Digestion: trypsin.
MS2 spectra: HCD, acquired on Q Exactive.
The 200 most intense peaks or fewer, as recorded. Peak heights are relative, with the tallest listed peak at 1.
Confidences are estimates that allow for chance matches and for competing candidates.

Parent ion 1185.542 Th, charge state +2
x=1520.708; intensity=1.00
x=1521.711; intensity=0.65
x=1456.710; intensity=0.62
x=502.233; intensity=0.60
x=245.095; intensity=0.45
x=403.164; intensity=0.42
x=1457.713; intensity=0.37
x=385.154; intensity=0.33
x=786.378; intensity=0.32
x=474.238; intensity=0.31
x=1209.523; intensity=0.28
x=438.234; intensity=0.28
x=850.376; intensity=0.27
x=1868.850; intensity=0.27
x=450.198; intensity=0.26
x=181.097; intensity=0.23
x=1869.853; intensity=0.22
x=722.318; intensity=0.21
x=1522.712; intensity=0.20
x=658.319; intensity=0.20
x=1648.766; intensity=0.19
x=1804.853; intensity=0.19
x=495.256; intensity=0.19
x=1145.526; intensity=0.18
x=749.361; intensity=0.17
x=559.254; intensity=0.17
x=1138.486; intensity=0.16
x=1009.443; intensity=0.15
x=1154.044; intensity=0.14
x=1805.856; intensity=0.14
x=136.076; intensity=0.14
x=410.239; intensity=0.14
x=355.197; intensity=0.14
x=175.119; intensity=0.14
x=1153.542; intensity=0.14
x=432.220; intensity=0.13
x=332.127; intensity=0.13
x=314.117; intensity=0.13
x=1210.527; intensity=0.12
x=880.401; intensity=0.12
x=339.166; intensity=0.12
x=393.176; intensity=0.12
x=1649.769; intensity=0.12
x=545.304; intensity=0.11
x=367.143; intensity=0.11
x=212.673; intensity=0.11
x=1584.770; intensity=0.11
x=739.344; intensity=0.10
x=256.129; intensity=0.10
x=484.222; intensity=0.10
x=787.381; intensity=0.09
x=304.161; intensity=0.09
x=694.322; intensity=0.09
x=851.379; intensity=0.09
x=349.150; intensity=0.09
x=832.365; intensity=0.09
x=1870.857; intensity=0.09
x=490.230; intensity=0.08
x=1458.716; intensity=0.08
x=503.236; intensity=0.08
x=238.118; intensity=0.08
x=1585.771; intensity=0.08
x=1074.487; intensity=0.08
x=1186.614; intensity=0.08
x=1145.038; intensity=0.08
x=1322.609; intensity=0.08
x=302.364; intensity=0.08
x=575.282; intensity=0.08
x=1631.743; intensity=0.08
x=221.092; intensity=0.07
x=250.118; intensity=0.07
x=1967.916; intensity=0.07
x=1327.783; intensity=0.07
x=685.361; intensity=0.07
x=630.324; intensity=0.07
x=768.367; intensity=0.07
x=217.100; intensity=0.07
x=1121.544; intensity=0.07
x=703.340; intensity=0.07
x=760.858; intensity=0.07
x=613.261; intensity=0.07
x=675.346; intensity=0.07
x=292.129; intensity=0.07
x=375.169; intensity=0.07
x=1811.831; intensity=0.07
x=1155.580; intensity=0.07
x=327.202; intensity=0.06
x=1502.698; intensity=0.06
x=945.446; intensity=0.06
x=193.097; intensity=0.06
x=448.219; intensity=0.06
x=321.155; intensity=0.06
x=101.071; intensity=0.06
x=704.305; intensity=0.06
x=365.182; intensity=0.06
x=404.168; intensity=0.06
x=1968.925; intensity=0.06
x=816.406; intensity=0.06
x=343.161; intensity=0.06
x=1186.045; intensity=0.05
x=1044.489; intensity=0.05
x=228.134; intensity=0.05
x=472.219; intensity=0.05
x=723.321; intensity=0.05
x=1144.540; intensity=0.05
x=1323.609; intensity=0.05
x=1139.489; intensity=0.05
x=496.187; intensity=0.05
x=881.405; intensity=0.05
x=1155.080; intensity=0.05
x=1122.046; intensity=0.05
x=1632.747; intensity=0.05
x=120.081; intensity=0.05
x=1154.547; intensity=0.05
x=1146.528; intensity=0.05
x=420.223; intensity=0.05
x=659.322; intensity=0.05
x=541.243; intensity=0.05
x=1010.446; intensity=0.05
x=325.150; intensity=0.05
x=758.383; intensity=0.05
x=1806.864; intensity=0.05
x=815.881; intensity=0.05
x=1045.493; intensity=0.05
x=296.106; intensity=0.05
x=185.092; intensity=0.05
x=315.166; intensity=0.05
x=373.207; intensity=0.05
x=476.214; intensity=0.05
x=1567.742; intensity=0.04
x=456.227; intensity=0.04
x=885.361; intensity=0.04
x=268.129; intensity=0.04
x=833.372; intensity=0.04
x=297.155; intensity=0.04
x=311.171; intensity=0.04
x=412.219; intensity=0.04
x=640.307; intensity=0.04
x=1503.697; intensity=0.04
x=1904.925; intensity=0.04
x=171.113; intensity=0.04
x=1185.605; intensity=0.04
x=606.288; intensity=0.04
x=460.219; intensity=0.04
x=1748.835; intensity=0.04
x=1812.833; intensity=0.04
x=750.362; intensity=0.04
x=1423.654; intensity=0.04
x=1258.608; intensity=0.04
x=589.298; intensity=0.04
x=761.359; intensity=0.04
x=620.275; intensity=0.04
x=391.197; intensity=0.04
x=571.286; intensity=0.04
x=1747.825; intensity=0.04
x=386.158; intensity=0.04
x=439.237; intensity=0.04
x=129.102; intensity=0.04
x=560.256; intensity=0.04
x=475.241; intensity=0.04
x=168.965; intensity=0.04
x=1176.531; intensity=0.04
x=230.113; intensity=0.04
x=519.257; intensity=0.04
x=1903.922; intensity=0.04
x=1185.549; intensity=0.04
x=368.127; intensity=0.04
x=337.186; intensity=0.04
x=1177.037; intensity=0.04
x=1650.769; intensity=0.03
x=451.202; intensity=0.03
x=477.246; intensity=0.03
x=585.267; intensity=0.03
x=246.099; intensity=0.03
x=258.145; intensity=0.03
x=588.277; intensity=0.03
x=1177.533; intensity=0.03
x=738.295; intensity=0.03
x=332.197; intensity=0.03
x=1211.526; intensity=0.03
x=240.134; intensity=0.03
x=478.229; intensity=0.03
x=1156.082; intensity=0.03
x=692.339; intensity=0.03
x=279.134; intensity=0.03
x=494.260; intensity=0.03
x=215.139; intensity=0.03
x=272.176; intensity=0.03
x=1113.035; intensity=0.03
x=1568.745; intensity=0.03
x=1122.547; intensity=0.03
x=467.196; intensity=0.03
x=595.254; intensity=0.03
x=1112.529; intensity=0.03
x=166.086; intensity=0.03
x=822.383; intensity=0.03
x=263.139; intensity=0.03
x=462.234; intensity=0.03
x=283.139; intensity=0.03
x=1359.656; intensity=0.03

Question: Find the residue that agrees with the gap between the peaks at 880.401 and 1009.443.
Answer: Spacing 129.042 -> glutamate (E), residue mass 129.043.

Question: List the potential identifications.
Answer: M[Oxidation]PSAVGYQPTLAEEMGM[Oxidation]LQER
Estimated probability: 0.98
Also possible: none found

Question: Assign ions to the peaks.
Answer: imm Q (101.07) | imm Y (136.08) | AV internal (171.11) | y1 (175.12) | b2-CH4SO (181.10) | PS internal (185.09) | GY-CO internal (193.10) | TL internal (215.14) | a2 (217.10) | GY internal (221.09) | AVG internal (228.13) | PSA-H2O internal (238.12) | SAV-H2O internal (240.13) | b2 (245.10) | b2 13C (246.10) | PSA internal (256.13) | SAV internal (258.15) | b3-CH4SO (268.13) | YQ internal (292.13) | y2 (304.16) | b3-H2O (314.12) | SAVG internal (315.17) | b3 (332.13) | b4-CH4SO (339.17) | GYQ internal (349.15) | PSAV internal (355.20) | a4 (375.17) | b4-H2O (385.15) | b4-H2O 13C (386.16) | AVGY internal (391.20) | b4 (403.16) | b4 13C (404.17) | PSAVG internal (412.22) | y3 (432.22) | b5-CH4SO (438.23) | b5-CH4SO 13C (439.24) | VGYQ internal (448.22) | a5 (474.24) | a5 13C (475.24) | b5-H2O (484.22) | YQPT internal (490.23) | b6-CH4SO (495.26) | b5 (502.23) | b5 13C (503.24) | b6-H2O (541.24) | y4 (545.30) | b6 (559.25) | b6 13C (560.26) | PSAVGY internal (575.28) | b7-CH4SO (658.32) | b7-CH4SO 13C (659.32) | y6-CH4SO (685.36) | y5 (692.34) | a7 (694.32) | b7-H2O (704.31) | b7 (722.32) | b7 13C (723.32) | y6 (749.36) | y6 13C (750.36) | y13++ (760.86) | y13++ 13C (761.36) | b8-CH4SO (786.38) | b8-CH4SO 13C (787.38) | y14-H2O++ (815.88) | y7-CH4SO (816.41) | a8 (822.38) | b8-H2O (832.37) | b8-H2O 13C (833.37) | b8 (850.38) | b8 13C (851.38) | y7 (880.40) | y7 13C (881.41) | y8-CH4SO (945.45) | y8 (1009.44) | y8 13C (1010.45) | y9-CH4SO (1074.49) | y9 (1138.49) | y9 13C (1139.49) | b11-NH3 (1144.54) | y10-CH4SO (1145.53) | y10-CH4SO 13C (1146.53) | parent-CH4SO++ (1153.54) | parent-CH4SO++ 13C (1154.04) | parent-CH4SO++ 13C2 (1154.55) | parent-H2O++ (1176.53) | parent-H2O++ 13C (1177.04) | parent-H2O++ 13C2 (1177.53) | parent++ (1185.55) | parent++ 13C (1186.05) | y10 (1209.52) | y10 13C (1210.53) | y10 13C2 (1211.53) | y11-CH4SO (1258.61) | y11 (1322.61) | y11 13C (1323.61) | y12-CH4SO (1359.66) | y12 (1423.65) | y13-CH4SO (1456.71) | y13-CH4SO 13C (1457.71) | y13-CH4SO 13C2 (1458.72) | y13-H2O (1502.70) | y13-H2O 13C (1503.70) | y13 (1520.71) | y13 13C (1521.71) | y13 13C2 (1522.71) | y14-CH4SO (1584.77) | y14-CH4SO 13C (1585.77) | y14-NH3 (1631.74) | y14-NH3 13C (1632.75) | y14 (1648.77) | y14 13C (1649.77) | y14 13C2 (1650.77) | y15-CH4SO (1747.83) | y15-CH4SO 13C (1748.84) | y16-CH4SO (1804.85) | y16-CH4SO 13C (1805.86) | y16-CH4SO 13C2 (1806.86) | y15 (1811.83) | y15 13C (1812.83) | y16 (1868.85) | y16 13C (1869.85) | y16 13C2 (1870.86) | y17-CH4SO (1903.92) | y17-CH4SO 13C (1904.93) | y17 (1967.92) | y17 13C (1968.93)

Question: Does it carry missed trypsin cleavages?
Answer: No, none.